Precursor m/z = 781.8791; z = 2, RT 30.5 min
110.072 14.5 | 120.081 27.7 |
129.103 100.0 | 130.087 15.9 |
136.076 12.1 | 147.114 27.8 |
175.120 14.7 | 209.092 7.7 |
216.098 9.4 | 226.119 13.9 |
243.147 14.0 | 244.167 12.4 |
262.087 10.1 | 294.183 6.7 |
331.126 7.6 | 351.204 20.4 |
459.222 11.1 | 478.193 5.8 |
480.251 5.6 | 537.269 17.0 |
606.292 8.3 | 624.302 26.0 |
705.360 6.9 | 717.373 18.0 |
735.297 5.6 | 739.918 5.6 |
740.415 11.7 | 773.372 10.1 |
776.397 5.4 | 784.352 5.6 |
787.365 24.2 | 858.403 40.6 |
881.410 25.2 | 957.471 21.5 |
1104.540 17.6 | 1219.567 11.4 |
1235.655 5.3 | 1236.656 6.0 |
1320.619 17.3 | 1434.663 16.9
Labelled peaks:
  120.081 immonium F
  129.103 y1-H2O
  130.087 y1-NH3
  136.076 immonium Y
  147.114 y1
  216.098 internal-NT
  226.119 b2-NH3
  243.147 b2
  294.183 y2
  331.126 internal-NTD
  351.204 y3
  459.222 b4
  478.193 internal-NTDF
  480.251 y4
  537.269 y5
  606.292 b5
  624.302 y6
  705.360 b6
  773.372 prec-NH3^2
  776.397 b7
  787.365 y7
  858.403 y8
  957.471 y9
  1104.540 y10
  1219.567 y11
  1320.619 y12
  1434.663 y13
Assignment: KNTDFVAYSGEGFK (confidence 0.99)
Calculated monoisotopic mass: 1561.7413 Da
Intensity explained: 78%
Bond coverage: 13 of 13
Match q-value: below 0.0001
Order taken from the database: none

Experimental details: Enzyme used for proteolysis: trypsin. The fragments were produced by HCD.